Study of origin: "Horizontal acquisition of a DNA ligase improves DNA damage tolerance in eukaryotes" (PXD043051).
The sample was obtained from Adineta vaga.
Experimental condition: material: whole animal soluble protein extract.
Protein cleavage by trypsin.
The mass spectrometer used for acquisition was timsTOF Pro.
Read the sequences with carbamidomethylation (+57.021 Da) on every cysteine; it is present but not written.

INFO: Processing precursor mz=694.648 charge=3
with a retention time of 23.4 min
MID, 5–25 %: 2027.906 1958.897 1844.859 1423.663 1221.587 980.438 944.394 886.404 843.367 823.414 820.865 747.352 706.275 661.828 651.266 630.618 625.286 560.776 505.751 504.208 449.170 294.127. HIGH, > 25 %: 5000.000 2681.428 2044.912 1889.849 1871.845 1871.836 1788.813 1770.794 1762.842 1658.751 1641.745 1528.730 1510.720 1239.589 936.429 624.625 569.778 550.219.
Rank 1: GKHTEESIQQTTTSMETSS
Assignment confidence: probable, 90%
Competing matches: nothing close
Modifications: none; Elemental formula: C82H136N24O37S; Monoisotopic mass: 2080.9219 Da; Intensity explained: 59%; Bond coverage: 6 of 18; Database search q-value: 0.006; From protein: Ribosomal protein L26 (B3G4T2); Neutral mass: 2080.922 Da; Residues the ladder does not order: G1-Q9, T12-S14, M15-E16
Explained peaks: y3 294.127; int(TSME) 449.170; b9(2+) 505.751; b10-H2O(2+) 560.776; b10(2+) 569.778; b12-H2O(2+) 661.828; b16-NH3(2+) 886.404; b17-H2O(2+) 936.429; y9 944.394; b18-NH3(2+) 980.438; b11-H2O 1221.587; b11 1239.589; b13-H2O 1423.663; b14-H2O 1510.720; b14 1528.730; b15-H2O 1641.745; b16-H2O 1770.794; b16 1788.813; b17-H2O 1871.845; b17 1889.849; b18-H2O 1958.897